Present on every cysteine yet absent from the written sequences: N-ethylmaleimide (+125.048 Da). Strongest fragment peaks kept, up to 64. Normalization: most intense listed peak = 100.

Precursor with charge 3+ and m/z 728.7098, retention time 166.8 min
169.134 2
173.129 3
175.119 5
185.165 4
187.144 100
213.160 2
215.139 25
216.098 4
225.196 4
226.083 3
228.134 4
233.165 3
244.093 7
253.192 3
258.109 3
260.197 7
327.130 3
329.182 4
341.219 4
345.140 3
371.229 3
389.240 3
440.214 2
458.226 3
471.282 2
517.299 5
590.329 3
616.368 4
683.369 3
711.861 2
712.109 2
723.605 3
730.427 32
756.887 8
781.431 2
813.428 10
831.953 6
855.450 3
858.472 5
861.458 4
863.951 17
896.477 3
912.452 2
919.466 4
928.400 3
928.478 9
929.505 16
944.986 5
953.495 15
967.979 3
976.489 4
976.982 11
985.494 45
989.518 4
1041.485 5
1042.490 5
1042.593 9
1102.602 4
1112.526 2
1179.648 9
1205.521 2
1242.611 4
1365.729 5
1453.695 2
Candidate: TLNETLM[+15.9949]WHIANQVQELK
Match confidence: almost certain, 99%
Lower-ranked matches: none close
Explained intensity: 76%; Bond coverage: 14 of 17; Protein: Membrane-associated protein Hem (Hem, P55162); Location: 850-867; Protein's organism: Drosophila melanogaster; Observed mass: 2183.108 Da; Order not shown by the fragments: T1-L2, N12-Q13, L17-K18
Interpreted peaks: a2 187.144; y16++ 985.494; b2 215.139; y14++ 863.951; y8 929.505; y16-CH4SO++ 953.495; y16-NH3++ 976.982; y13++ 813.428; y15++ 928.478; y10 1179.648; y9 1042.593; y12++ 756.887; y2 260.197; int(NE) 244.093; y14-CH4SO++ 831.953; y4 517.299; y7 858.472; y11 1365.729; y16-H2O++ 976.489; b3 329.182; int(NE-CO) 216.098; y5 616.368; y15-H2O++ 919.466; int(LN) 228.134; y3 389.240; int(NET-H2O) 327.130; int(QE) 258.109; y11++ 683.369; y10++ 590.329; int(NET) 345.140; y3-H2O 371.229; y15-CH4SO++ 896.477; b4 458.226; int(NE-H2O) 226.083; y13-CH4SO++ 781.431; b4-H2O 440.214

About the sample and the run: The sample originates from Drosophila melanogaster. Experimental condition: strain: S2R+; material: cells; genotype: control knockdown (lacZ dsRNA). The peptides result from digestion with trypsin. Precursors were fragmented using HCD; instrument: Q Exactive Plus.